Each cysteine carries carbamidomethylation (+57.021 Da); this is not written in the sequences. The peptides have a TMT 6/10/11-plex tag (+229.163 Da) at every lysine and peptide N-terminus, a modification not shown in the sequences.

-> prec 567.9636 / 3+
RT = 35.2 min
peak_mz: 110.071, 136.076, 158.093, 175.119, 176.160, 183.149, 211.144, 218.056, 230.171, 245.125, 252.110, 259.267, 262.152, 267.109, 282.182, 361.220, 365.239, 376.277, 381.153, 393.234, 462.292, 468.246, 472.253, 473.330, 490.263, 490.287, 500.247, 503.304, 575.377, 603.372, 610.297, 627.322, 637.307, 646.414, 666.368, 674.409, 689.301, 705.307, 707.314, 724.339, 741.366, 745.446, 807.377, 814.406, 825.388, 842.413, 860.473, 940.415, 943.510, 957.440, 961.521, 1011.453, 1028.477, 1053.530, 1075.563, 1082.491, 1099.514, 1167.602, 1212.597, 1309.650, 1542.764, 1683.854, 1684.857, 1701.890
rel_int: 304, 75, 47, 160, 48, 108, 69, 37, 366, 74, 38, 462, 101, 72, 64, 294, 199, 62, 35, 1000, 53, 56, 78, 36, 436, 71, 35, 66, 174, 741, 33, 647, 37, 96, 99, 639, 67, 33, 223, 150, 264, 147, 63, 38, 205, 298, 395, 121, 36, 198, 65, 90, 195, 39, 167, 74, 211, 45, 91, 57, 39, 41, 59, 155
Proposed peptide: YPLAADTNHEVSR
Chance of being right: 0.99
Competing matches: none
Formula: C71[13C]4H117N20[15N]O24; Mass error: +0.3 ppm; Share of listed intensity explained: 85%; Bonds covered: 12 of 12; Species: Bacillus subtilis
Peak labels: H immonium = 110.07, Y immonium = 136.08, y1-NH3 = 158.09, y1 = 175.12, int PL-CO = 183.15, int PL = 211.14, intact tag = 230.17, y2-NH3 = 245.13, int NH = 252.11, y2 = 262.15, int HE = 267.11, int PLA = 282.18, y3 = 361.22, a1 = 365.24, int NHE = 381.15, b1 = 393.23, a2 = 462.29, int PLAAD = 468.25, y4-H2O = 472.25, y4 = 490.26, b2 = 490.29, a3 = 575.38, b3 = 603.37, y5-NH3 = 610.30, y5 = 627.32, a4 = 646.41, b4 = 674.41, y6-NH3 = 724.34, y6 = 741.37, b5 = 745.45, y7-NH3 = 825.39, y7 = 842.41, b6 = 860.47, y8-NH3 = 940.42, b7-H2O = 943.51, y8 = 957.44, b7 = 961.52, y9-NH3 = 1011.45, y9 = 1028.48, b8 = 1075.56, y10-NH3 = 1082.49, y10 = 1099.51, y12 = 1309.65, precursor = 1701.89

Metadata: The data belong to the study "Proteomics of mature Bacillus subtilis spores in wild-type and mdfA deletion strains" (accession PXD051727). Origin (species): Bacillus subtilis PY79. Sample details: strain: PY79; material: mature spores; extract: high pH reversed-phase peptide fraction; fraction: 2. Enzymatic digestion was performed using trypsin. Spectra were acquired on Orbitrap Fusion.